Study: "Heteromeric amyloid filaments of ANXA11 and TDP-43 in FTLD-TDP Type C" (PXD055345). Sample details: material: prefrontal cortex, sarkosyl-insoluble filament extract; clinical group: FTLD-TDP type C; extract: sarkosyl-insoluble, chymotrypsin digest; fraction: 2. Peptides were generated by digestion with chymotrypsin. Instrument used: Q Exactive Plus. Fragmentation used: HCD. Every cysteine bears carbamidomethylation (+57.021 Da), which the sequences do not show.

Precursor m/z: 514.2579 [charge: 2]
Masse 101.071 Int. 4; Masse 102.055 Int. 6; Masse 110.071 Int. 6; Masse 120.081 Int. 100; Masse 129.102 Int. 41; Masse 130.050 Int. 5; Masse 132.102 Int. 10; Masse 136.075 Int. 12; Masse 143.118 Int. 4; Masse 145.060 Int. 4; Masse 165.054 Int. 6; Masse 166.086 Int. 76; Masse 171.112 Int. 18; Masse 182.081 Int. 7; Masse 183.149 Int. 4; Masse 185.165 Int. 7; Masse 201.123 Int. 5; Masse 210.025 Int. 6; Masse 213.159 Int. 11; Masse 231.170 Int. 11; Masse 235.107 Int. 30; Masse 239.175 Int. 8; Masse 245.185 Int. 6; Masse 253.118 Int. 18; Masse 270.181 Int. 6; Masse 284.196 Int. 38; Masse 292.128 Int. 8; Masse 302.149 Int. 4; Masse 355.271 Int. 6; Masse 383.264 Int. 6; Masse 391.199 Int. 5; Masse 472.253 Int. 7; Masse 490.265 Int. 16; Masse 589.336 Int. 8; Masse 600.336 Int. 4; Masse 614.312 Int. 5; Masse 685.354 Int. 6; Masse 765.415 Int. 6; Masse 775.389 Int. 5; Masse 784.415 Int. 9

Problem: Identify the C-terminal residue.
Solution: It is phenylalanine (F).

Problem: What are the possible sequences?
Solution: DFKVVEGSF
P(correct): 99%

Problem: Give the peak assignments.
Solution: 102.055 E immonium; 120.081 F immonium; 145.060 internal GS; 166.086 y1+; 235.107 a2+; 253.118 y2+; 292.128 y3-H2O+; 391.199 b3+; 472.253 b4-H2O+; 490.265 b4+; 589.336 b5+; 765.415 y7+; 775.389 b7+

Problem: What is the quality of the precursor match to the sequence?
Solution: Against the calculated m/z of 514.2584, the error is -0.9 ppm.

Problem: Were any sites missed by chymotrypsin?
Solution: The sequence shows 1: after F2.

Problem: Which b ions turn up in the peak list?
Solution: b3, b4, b5 and b7.

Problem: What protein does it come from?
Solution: Rab GDP dissociation inhibitor alpha (GDI1, P31150), residues 101 to 109.